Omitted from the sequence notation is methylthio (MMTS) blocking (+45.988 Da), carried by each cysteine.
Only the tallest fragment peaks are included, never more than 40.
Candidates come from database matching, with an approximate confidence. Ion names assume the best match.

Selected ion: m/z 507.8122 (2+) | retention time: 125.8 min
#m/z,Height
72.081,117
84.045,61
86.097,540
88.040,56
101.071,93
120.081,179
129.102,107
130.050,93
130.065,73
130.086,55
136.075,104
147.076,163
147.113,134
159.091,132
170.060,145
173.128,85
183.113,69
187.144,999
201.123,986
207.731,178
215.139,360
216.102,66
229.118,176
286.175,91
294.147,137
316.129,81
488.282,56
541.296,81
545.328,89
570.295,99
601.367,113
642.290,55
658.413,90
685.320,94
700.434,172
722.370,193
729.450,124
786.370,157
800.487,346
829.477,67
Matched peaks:
147.113: y1
545.328: y5
658.413: y6
729.450: y7
800.487: y8
215.139: b2
286.175: b3
129.102: y1-H2O
130.086: y1-NH3
187.144: a2
72.081: immonium V
86.097: immonium L/I
88.040: immonium D
Match: TLAAIVDAIK (very high)
Modifications: none; Matched intensity: 44%; Bond coverage: 5 of 9; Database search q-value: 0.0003; Species: Mus musculus; Peptide ends: one end was not made by the enzyme; Residues the ladder does not order: T1-L2, V6-I9

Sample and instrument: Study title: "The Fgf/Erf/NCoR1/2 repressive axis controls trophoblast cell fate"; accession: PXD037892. Derived from Mus musculus. enzyme=trypsin. Fragmentation was done with HCD.